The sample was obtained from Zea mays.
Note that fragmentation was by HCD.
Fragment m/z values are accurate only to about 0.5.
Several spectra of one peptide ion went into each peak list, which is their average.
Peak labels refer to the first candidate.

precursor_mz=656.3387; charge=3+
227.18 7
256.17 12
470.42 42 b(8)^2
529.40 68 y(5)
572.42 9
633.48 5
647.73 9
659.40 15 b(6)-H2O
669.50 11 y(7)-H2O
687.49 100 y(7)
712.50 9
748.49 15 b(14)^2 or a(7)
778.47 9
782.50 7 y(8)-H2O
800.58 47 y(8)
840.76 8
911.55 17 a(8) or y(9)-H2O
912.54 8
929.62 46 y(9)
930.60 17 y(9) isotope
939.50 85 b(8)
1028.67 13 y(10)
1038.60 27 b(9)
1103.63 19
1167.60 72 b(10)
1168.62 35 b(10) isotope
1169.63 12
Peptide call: RGM[Oxidation]QSTVYVELASGVTPR
Confidence: 90%
Chemical formula: C83H139N25O28S
Calculated mass: 1965.9942 Da
Bonds covered: 5 of 17
Order not shown by the fragments: R1-Y8, A12-S13, G14-R18